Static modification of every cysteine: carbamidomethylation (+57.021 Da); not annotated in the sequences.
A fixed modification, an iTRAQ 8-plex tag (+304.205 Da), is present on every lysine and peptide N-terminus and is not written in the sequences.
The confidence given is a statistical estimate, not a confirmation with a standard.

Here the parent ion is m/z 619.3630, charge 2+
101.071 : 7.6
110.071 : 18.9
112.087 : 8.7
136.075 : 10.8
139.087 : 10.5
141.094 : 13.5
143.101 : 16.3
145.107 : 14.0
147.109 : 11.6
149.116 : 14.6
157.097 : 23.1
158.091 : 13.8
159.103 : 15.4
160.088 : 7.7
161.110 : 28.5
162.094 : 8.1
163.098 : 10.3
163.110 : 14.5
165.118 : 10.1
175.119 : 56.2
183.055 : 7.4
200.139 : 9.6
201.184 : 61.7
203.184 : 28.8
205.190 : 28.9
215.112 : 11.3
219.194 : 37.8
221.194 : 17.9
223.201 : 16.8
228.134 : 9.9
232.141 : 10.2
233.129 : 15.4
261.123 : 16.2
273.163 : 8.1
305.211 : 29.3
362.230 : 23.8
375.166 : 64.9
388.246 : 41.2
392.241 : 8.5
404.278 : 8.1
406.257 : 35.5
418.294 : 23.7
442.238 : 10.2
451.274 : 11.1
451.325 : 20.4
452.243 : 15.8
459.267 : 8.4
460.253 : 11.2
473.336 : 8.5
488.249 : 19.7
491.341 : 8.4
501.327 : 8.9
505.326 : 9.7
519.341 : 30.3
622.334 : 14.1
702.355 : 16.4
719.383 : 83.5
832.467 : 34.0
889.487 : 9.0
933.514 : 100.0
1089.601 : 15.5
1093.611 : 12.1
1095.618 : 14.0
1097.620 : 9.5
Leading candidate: TLPYNIGR (99%)
Mods: only the fixed ones | Calculated monoisotopic mass: 1236.7133 Da | Error: -1.5 ppm | Intensity explained: 36% | Observed mass: 1236.711 Da
Peak identities: imm. R-NH3 at 112.087; imm. Y at 136.075; y1-NH3+ at 158.091; y1+ at 175.119; y2-NH3+ at 215.112; y2+ at 232.141; whole tag at 305.211; int. PYN at 375.166; b1+ at 406.257; y4-NH3+ at 442.238; y4+ at 459.267; int. LPYN at 488.249; b2-H2O+ at 501.327; b2+ at 519.341; y5+ at 622.334; y6-NH3+ at 702.355; y6+ at 719.383; y7+ at 832.467

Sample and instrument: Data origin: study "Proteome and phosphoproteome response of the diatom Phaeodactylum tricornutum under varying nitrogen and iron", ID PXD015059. In terms of species, the sample is from Phaeodactylum tricornutum. The sample: material: cells. Digestion was done with trypsin. MS/MS acquired on LTQ Orbitrap Velos.